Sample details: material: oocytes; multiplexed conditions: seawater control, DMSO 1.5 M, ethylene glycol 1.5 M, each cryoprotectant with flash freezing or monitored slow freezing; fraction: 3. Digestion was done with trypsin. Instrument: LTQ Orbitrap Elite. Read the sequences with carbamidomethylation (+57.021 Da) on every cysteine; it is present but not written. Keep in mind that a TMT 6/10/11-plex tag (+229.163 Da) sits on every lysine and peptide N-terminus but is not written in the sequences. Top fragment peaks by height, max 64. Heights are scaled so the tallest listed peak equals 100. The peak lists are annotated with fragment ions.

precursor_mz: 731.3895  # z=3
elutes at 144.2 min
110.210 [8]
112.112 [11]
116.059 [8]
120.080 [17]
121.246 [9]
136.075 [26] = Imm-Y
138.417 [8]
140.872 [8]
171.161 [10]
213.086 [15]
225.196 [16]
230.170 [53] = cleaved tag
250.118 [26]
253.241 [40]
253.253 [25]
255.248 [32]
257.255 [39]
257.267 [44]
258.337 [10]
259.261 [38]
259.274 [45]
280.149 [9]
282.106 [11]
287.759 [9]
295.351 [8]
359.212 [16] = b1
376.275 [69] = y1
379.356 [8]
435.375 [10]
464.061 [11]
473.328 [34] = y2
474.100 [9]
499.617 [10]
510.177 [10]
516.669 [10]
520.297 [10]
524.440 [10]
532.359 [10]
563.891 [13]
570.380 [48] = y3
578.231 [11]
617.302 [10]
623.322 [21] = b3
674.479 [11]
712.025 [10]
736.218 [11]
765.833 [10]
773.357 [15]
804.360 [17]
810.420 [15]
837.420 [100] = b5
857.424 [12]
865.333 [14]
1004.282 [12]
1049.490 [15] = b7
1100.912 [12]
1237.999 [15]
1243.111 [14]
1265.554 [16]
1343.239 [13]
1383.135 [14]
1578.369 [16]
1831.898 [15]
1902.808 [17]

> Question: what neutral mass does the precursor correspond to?
M = (m/z − 1.00728) × 3 = 2191.147 Da.

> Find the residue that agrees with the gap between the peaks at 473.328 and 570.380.
Between the peaks lies a gap of 97.052, matching proline (P), for which the residue mass is 97.053.

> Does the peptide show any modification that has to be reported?
None to report.

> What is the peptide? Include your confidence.
EYTVDPDSEMLLPPK
Match probability: 99%
Could also be: none in contention

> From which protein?
Lysosomal-associated transmembrane protein (MGAL_10B015531, A0A8B6EY18), residues 226 to 240.

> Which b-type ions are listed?
b1, b3, b5 and b7.